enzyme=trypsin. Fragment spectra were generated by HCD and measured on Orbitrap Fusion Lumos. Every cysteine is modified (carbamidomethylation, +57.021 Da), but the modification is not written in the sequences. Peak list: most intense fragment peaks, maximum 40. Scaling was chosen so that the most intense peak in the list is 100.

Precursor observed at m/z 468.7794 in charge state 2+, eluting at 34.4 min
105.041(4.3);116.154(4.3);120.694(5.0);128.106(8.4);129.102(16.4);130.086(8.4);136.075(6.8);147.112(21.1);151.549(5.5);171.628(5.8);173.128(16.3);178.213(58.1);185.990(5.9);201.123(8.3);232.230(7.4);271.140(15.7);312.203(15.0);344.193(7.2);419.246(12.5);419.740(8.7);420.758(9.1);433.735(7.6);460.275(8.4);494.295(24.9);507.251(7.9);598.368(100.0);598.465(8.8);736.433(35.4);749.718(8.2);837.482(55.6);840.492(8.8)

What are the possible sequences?
#1 VTK(gg)TFVK, good, 95%

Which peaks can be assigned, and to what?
{"y1-H2O": 129.10, "y1-NH3": 130.09, "y1": 147.11, "a2": 173.13, "b2": 201.12, "y6++": 419.25, "y4": 494.30, "y5": 736.43, "y6": 837.48}

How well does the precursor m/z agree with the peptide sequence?
Calculated m/z 468.7793 implies an error of +0.2 ppm.